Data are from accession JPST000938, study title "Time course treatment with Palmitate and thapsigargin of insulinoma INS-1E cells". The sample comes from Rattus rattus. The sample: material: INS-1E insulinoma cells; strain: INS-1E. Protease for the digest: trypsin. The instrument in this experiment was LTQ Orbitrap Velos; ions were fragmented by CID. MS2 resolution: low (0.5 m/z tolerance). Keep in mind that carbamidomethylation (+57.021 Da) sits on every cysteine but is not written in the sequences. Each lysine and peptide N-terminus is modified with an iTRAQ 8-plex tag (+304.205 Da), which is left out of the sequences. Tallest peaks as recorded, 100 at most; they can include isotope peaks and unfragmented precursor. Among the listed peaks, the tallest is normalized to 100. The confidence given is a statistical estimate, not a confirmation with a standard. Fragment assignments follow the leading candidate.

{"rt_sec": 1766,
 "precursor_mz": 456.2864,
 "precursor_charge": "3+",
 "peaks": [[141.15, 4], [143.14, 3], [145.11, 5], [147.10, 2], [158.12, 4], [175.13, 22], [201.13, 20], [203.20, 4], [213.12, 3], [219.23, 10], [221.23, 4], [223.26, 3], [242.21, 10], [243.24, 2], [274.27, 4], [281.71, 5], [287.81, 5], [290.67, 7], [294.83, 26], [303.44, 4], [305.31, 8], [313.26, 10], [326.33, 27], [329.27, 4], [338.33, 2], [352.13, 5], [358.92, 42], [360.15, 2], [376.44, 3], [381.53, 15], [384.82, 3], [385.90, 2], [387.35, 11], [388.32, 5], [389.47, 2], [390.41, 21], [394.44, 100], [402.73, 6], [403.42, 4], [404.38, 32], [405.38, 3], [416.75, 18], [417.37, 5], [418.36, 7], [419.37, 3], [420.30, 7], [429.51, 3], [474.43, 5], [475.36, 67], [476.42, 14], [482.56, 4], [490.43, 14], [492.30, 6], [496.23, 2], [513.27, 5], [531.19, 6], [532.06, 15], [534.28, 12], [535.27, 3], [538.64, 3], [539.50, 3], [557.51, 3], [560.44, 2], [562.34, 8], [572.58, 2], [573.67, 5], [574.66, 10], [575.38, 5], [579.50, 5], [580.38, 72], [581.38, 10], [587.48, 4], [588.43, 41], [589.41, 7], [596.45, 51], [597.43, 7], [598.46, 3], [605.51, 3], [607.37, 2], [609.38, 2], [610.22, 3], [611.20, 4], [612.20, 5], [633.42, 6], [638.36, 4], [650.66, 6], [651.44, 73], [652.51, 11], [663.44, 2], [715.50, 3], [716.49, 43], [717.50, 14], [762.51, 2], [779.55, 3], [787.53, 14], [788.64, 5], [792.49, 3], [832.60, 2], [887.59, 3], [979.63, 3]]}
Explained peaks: b3++ (294.83), y3++ (326.33), b4++ (358.92), y4++ (390.41), b5++ (394.44), b1 (404.38), b1 isotope (405.38), b2 (475.36), b2 isotope (476.42), a3 (560.44), y2-H2O (562.34), y2 (580.38), y2 isotope (581.38), b3 (588.43), b3 isotope (589.41), y3-H2O (633.42), y3 (651.44), y3 isotope (652.51), b4 (716.49), b4 isotope (717.50), y4 (779.55), b5 (787.53), b5 isotope (788.64)
ID: VALQAEK
Estimated probability: 98%
Formula: C47[13C]14H107N15[15N]2O17
Precursor error: -4.9 ppm
Matched intensity: 58%
Cleavages seen: 5 of 6